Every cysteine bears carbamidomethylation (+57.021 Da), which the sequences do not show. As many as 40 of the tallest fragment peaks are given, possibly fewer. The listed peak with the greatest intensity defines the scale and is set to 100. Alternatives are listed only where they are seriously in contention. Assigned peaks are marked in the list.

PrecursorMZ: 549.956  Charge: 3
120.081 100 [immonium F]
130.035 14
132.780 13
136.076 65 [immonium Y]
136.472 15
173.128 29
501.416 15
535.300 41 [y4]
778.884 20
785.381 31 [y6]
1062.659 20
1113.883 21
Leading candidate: ATVFVPTFSYFVNR (uncertain, 60%)
Neutral mass: 1646.846 Da

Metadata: Sampled organism(s): Nitrososphaera viennensis EN76. Conditions of this sample: strain: EN76; material: cells; treatment: copper limitation (TETA chelator); time: 13 days; extract: TRIzol protein extract. Digested with trypsin. Spectra were acquired on Q Exactive Plus. The peak lists were processed by MaxQuant, which moves fragments of known charge to their 1+ m/z.